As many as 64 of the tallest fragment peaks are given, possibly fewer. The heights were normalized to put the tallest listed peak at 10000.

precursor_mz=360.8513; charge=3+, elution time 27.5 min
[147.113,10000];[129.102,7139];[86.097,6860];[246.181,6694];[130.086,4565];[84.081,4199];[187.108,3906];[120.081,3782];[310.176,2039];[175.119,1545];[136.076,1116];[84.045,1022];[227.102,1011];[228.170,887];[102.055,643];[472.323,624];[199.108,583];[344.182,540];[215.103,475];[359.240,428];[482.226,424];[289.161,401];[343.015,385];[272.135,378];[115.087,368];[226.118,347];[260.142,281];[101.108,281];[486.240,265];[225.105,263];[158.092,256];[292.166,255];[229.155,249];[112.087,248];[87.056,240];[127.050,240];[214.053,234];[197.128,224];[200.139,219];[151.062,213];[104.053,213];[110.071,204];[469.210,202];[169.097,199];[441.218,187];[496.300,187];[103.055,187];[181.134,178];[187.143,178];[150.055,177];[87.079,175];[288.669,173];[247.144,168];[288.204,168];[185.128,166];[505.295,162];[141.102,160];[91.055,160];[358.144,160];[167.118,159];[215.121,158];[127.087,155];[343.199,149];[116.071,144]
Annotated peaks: 147.113 -> y1, 310.176 -> y2, 482.226 -> y4, 260.142 -> b2, 486.240 -> b4, 129.102 -> y1-H2O, 130.086 -> y1-NH3, 292.166 -> y2-H2O, 469.210 -> b4-NH3, 101.108 -> a1, 358.144 -> int(MPE), 84.045 -> imm. E-H2O, 84.081 -> imm. K-NH3, 86.097 -> imm. L/I, 102.055 -> imm. E, 104.053 -> imm. M, 136.076 -> imm. Y
Top hit: KMPEIGDYK
How sure: confident
Mods: none
Formula: C48H77N11O15S
Precursor error: -0.1 ppm
Share of listed intensity explained: 58%
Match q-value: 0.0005
Source protein: FeS assembly protein SufB (sufB, A0A0B6ASY4)
Protein's organism: Priestia megaterium
Observed mass: 1079.532 Da
Order taken from the database: K1-M2, P3-E4, G6-D7

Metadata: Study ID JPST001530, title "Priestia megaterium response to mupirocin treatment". Sample organism: Priestia megaterium NBRC 15308 = ATCC 14581. Proteomic analysis of Priestia megaterium cells on a Q Exactive mass spectrometer. Recorded for this sample: strain: NBRC 15308 (ATCC 14581). Peptides were generated by digestion with trypsin. What were the spectra measured on? Q Exactive.